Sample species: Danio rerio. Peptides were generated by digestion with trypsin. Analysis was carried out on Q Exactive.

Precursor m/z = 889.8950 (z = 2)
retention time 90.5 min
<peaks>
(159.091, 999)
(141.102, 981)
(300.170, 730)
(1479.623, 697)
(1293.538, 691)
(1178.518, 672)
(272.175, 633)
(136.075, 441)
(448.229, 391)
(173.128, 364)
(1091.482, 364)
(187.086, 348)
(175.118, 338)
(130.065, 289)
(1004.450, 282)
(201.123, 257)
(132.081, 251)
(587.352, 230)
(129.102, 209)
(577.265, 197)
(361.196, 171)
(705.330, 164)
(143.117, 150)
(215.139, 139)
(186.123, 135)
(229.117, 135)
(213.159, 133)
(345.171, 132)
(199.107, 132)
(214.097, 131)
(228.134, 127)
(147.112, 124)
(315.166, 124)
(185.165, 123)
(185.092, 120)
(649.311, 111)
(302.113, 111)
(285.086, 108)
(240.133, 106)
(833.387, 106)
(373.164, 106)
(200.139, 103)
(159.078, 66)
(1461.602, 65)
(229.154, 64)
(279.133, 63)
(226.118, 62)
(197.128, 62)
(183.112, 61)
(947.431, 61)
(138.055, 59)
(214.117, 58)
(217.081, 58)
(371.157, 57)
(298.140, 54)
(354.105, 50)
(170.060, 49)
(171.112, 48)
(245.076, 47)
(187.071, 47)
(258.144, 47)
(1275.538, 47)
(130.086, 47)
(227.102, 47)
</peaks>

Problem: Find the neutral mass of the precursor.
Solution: In daltons, 1777.775, from (m/z − 1.00728) × 2.

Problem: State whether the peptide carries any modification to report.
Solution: No reportable modification.

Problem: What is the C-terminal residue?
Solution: Arginine, symbol R.

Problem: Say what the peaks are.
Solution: 175.118 y1 +R; 361.196 y2 +W; 448.229 y3 +S; 577.265 y4 +E; 705.330 y5 +Q; 833.387 y6 +Q; 947.431 y7 +N; 1004.450 y8 +G; 1091.482 y9 +S; 1178.518 y10 +S; 1293.538 y11 +D; 1479.623 y12 +W; 300.170 b2 +LW; 1275.538 y11-H2O; 1461.602 y12-H2O; 272.175 a2; 217.081 int ES; 302.113 int WD; 345.171 int WW-CO; 373.164 int WW; 159.091 Imm-W

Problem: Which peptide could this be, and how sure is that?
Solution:
* LWWDSSGNQQESWR	near certain, 98%

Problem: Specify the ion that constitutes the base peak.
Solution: It is Imm-W at m/z 159.091: the immonium ion of tryptophan.

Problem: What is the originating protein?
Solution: Titin isoform X1 (ttn.1, A0AC58GHJ4), residues 10330 to 10343.

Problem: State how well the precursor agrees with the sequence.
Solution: Calc. m/z 889.8977, error -3.0 ppm.